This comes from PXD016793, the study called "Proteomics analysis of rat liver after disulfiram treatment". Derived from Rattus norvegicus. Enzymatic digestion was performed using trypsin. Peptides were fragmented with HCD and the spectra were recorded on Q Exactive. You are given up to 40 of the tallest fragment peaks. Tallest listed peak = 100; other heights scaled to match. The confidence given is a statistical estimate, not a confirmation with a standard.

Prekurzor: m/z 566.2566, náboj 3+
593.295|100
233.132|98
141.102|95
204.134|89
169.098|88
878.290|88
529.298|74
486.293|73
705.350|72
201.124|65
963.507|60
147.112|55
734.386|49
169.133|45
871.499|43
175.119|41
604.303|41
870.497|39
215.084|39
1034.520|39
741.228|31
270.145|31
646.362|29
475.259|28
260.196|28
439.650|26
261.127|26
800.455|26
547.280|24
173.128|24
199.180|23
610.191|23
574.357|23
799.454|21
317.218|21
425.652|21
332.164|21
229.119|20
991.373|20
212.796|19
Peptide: C[Pyro-carbamidomethyl]VDDHMHLIPTM[Oxidation]TK
Conf.: doubtful, 35%
Other possibilities: none close
Measured neutral mass: 1695.748 Da
Explained peaks:
593.295|100 = y5
233.132|98 = ?
141.102|95 = ?
204.134|89 = ?
169.098|88 = ?
878.290|88 = b7
529.298|74 = y5-CH4SO
486.293|73 = ?
705.350|72 = ?
201.124|65 = ?
963.507|60 = ?
147.112|55 = y1
734.386|49 = ?
169.133|45 = ?
871.499|43 = ?
175.119|41 = ?
604.303|41 = y10-NH3++
870.497|39 = ?
215.084|39 = a2
1034.520|39 = ?
741.228|31 = b6
270.145|31 = ?
646.362|29 = ?
475.259|28 = ?
260.196|28 = ?
439.650|26 = b7++
261.127|26 = ?
800.455|26 = ?
547.280|24 = ?
173.128|24 = ?
199.180|23 = ?
610.191|23 = b5
574.357|23 = ?
799.454|21 = ?
317.218|21 = ?
425.652|21 = ?
332.164|21 = ?
229.119|20 = ?
991.373|20 = b8
212.796|19 = ?